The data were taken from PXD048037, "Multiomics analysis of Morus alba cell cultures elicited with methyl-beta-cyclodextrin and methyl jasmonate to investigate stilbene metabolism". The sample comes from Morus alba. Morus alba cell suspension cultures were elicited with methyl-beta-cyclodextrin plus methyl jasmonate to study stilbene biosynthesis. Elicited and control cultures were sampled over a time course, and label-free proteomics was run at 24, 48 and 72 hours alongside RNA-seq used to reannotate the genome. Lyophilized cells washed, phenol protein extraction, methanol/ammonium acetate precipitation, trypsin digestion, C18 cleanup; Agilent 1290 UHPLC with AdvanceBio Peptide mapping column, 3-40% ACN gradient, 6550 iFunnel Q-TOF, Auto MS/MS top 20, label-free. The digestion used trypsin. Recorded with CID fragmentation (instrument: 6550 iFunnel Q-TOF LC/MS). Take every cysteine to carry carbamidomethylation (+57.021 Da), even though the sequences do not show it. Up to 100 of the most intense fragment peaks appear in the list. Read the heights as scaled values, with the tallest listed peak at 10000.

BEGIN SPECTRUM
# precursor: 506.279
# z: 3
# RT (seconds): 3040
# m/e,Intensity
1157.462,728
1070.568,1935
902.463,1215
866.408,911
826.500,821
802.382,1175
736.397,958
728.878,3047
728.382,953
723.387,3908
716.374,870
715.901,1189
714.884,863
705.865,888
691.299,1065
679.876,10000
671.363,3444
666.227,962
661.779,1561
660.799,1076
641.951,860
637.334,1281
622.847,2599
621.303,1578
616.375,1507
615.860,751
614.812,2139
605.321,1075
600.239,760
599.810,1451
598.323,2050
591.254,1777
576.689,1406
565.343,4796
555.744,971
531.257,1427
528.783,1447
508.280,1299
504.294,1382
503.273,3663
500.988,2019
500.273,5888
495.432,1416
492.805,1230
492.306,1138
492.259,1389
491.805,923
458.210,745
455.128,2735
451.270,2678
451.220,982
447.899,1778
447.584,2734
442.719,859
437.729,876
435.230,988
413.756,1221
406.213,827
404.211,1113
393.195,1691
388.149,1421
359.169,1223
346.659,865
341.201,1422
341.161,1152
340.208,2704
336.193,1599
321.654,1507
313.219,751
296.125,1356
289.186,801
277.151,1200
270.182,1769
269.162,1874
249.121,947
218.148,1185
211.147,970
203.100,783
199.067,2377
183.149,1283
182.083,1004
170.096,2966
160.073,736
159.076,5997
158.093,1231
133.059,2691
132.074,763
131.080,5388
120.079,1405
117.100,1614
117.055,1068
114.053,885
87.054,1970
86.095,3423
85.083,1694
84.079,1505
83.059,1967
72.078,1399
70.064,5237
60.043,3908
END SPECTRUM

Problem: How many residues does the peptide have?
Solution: It contains 14 residues.

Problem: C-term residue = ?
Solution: Lysine, K.

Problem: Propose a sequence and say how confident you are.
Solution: ASNDFRPILVDAAK
Est. probability: 99%
Not ruled out: none close

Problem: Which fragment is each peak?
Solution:
218.148: y2
289.186: y3
404.211: y4
503.273: y5
616.375: y6
826.500: y8
413.756: y8++
491.805: y9++
565.343: y10++
622.847: y11++
679.876: y12++
723.387: y13++
159.076: b2
388.149: b4
614.812: b11++
671.363: y12-NH3++
714.884: y13-NH3++
442.719: b8-NH3++
131.080: a2
500.273: precursor-H2O+++
70.064: Imm-P
72.078: Imm-V
84.079: Imm-K-NH3
86.095: Imm-L/I
87.054: Imm-N
120.079: Imm-F
492.306: y9++ iso1
492.805: y9++ iso2

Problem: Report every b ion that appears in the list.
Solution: b2, b4 and b11.